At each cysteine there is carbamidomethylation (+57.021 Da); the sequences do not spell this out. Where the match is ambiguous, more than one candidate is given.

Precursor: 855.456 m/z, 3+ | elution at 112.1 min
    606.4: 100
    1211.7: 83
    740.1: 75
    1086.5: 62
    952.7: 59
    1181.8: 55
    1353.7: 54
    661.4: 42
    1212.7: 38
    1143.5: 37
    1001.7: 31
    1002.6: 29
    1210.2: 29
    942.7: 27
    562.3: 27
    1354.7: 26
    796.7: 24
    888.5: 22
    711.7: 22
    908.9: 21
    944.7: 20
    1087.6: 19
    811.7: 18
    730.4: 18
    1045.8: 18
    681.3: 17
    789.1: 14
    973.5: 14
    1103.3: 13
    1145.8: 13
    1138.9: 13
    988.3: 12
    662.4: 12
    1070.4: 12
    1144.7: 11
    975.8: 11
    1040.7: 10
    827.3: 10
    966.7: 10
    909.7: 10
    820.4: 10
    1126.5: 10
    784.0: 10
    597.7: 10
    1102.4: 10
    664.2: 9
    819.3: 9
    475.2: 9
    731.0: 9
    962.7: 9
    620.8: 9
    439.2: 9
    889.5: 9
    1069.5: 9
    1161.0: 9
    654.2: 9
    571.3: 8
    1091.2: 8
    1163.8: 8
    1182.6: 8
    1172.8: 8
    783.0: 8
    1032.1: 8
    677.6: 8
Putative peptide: FYQNGAYELGPIPIINIVSEAQK
P(correct): 0.99
Competing matches: none found
PTMs: none; Elemental formula: C119H182N28O35; Bonds covered: 13 of 22; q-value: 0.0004
Peak identities:
  606.4 y11²⁺
  1211.7 y11
  740.1 y14²⁺
  1086.5 b9
  952.7 b17²⁺
  1353.7 b12
  661.4 y6
  1212.7 y11+i
  1143.5 b10
  1001.7 y9
  942.7 y17²⁺
  562.3 y5
  1354.7 b12+i
  796.7 y15²⁺
  888.5 y8
  711.7 y13²⁺
  1087.6 b9+i
  1045.8 b19²⁺
  681.3 b6
  973.5 b8
  1145.8 b21²⁺
  662.4 y6+i
  1144.7 b10+i
  1126.5 b10-NH3
  475.2 y4
  620.8 b11²⁺
  439.2 b3
  889.5 y8+i
  1069.5 b9-NH3
  677.6 b12²⁺

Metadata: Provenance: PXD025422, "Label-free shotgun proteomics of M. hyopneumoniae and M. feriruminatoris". Organisms in this study: Mesomycoplasma hyopneumoniae 232 and Mycoplasma feriruminatoris. Cleavage enzyme: trypsin. Peptides were fragmented with CID and the spectra were recorded on LTQ Orbitrap Velos. Fragment m/z values are accurate only to about 0.5.